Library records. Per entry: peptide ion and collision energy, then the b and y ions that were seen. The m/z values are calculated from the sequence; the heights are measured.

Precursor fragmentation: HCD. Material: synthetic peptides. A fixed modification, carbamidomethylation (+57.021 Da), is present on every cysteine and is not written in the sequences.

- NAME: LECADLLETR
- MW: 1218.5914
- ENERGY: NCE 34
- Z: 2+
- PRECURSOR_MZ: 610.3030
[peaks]
175.119;190[y1+] 243.134;249[b2+] 276.167;259[y2+]
316.192;4[y5++] 403.165;187[b3+] 405.209;175[y3+]
474.202;32[b4+] 489.240;28[y8++] 518.293;255[y4+]
589.229;15[b5+] 631.377;383[y5+] 702.313;16[b6+]
746.404;469[y6+] 817.441;462[y7+] 977.472;999[y8+]
1106.515;158[y9+]

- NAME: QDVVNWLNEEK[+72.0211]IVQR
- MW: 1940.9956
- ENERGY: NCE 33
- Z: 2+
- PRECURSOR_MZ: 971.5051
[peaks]
175.119;240[y1+] 244.093;599[b2+] 303.178;223[y2+]
343.161;777[b3+] 402.246;331[y3+] 442.230;102[b4+]
515.330;165[y4+] 556.273;50[b5+] 715.446;241[y5+]
844.489;243[y6+] 849.962;82[y13++] 973.531;238[y7+]
1087.574;949[y8+] 1098.521;39[b9+] 1200.658;999[y9+]
1386.738;473[y10+] 1500.781;722[y11+] 1599.849;241[y12+]
1698.917;21[y13+]

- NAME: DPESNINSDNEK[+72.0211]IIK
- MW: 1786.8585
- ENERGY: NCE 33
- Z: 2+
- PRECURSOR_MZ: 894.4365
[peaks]
147.113;454[y1+] 213.087;654[b2+] 260.197;298[y2+]
342.130;489[b3+] 429.162;234[b4+] 931.509;320[y7+]
1018.542;479[y8+] 1132.584;999[y9+] 1446.743;214[y12+]

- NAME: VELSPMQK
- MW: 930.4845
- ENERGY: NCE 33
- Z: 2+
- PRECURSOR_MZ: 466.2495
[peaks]
147.113;230[y1+] 229.118;685[b2+] 252.136;91[y4++]
275.171;268[y2+] 342.202;77[b3+] 406.212;121[y3+]
503.265;999[y4+] 590.297;422[y5+] 703.381;542[y6+]
832.423;307[y7+]

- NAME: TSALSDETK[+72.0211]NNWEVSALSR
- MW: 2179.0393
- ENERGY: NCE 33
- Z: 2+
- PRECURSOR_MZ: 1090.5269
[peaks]
175.119;494[y1+] 189.087;135[b2+] 260.124;628[b3+]
262.151;464[y2+] 373.208;126[b4+] 375.235;345[y3+]
446.272;323[y4+] 460.240;39[b5+] 533.304;999[y5+]
575.267;38[b6+] 632.373;696[y6+] 704.310;38[b7+]
761.415;678[y7+] 805.357;45[b8+] 947.495;407[y8+]
1061.537;534[y9+] 1175.580;948[y10+] 1375.696;586[y11+]
1476.744;520[y12+] 1548.681;99[b13+] 1605.787;221[y13+]
1720.814;280[y14+] 1807.846;458[y15+]

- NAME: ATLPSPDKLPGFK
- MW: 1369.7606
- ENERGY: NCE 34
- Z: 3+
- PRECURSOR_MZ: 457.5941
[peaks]
147.113;191[y1+] 173.092;219[b2+] 176.105;172[y3++]
224.631;28[y4++] 286.176;31[b3+] 294.181;93[y2+]
345.221;37[y6++] 351.203;90[y3+] 402.734;40[y7++]
448.255;999[y4+] 451.261;749[y8++] 470.261;49[b5+]
494.777;223[y9++] 543.303;283[y10++] 561.340;165[y5+]
599.845;62[y11++] 689.434;199[y6+] 804.461;214[y7+]
901.514;601[y8+] 988.546;204[y9+] 1085.599;79[y10+]

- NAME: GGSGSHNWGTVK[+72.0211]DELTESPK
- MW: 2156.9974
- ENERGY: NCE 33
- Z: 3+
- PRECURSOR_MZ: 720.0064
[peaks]
115.050;20[b2+] 147.113;122[y1+] 202.082;17[b3+]
244.166;404[y2+] 331.198;330[y3+] 337.690;12[y6++]
420.673;15[b9++] 460.240;118[y4+] 471.197;23[b10++]
483.195;99[b6+] 559.782;139[y9++] 561.288;335[y5+]
597.238;140[b7+] 609.317;28[y10++] 674.372;286[y6+]
678.302;12[b13++] 688.351;73[y12++] 783.317;188[b8+]
803.415;320[y7+] 840.338;131[b9+] 918.441;999[y8+]
941.386;313[b10+] 1040.454;329[b11+] 1118.558;659[y9+]
1217.626;110[y10+] 1240.571;34[b12+] 1318.674;18[y11+]
1375.695;13[y12+] 1484.640;15[b14+]

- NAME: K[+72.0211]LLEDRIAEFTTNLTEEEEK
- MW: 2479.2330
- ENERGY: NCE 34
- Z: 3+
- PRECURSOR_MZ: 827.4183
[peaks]
147.113;449[y1+] 203.103;79[y3++] 276.155;393[y2+]
314.207;646[b2+] 405.198;240[y3+] 414.235;184[b6++]
427.292;374[b3+] 470.777;149[b7++] 506.295;134[b8++]
534.241;351[y4+] 570.817;344[b9++] 644.351;74[b10++]
663.283;363[y5+] 694.875;123[b11++] 764.331;962[y6+]
877.415;504[y7+] 905.447;67[y15++] 962.960;161[y16++]
991.458;499[y8+] 1011.583;432[b8+] 1027.482;254[y17++]
1084.024;869[y18++] 1092.505;518[y9+] 1140.626;999[b9+]
1193.553;262[y10+] 1287.694;273[b10+] 1340.622;215[y11+]
1388.742;114[b11+] 1489.790;126[b12+]

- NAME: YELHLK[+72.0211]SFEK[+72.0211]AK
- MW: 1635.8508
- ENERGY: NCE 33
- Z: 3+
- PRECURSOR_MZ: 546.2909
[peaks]
147.113;343[y1+] 218.150;309[y2+] 293.113;252[b2+]
406.197;26[b3+] 418.266;463[y3+] 472.248;22[b7++]
491.266;30[y7++] 543.256;228[b4+] 547.309;460[y4+]
616.338;760[y9++] 656.340;215[b5+] 672.880;472[y10++]
694.377;397[y5+] 737.401;461[y11++] 781.409;999[y6+]
943.488;74[b7+] 981.525;709[y7+] 1094.609;768[y8+]
1219.599;27[b9+] 1231.668;59[y9+]

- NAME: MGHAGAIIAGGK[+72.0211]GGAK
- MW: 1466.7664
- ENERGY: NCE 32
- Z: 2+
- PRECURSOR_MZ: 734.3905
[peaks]
147.113;325[y1+] 218.150;68[y2+] 275.171;420[y3+]
326.128;999[b3+] 332.193;360[y4+] 359.198;482[y8++]
397.165;426[b4+] 454.187;188[b5+] 472.282;23[y10++]
525.224;474[b6+] 532.309;140[y5+] 536.311;38[y12++]
589.330;102[y6+] 638.308;359[b7+] 640.359;163[y14++]
646.352;458[y7+] 668.870;10[y15++] 717.389;876[y8+]
751.392;429[b8+] 822.429;104[b9+] 830.473;377[y9+]
936.472;46[b11+] 943.557;242[y10+] 1014.594;120[y11+]
1071.616;291[y12+] 1142.653;230[y13+]

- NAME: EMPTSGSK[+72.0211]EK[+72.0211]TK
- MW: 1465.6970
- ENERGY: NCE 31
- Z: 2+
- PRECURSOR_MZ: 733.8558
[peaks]
147.113;189[y1+] 248.160;136[y2+] 261.090;137[b2+]
432.737;3[y6++] 448.277;183[y3+] 461.248;43[y7++]
504.764;43[y8++] 555.288;81[y9++] 577.319;118[y4+]
603.244;3[b6+] 603.814;999[y10++] 669.334;57[y11++]
777.435;46[y5+] 864.467;98[y6+] 921.489;250[y7+]
1008.521;577[y8+] 1019.435;7[b9+] 1109.568;269[y9+]
1206.621;279[y10+]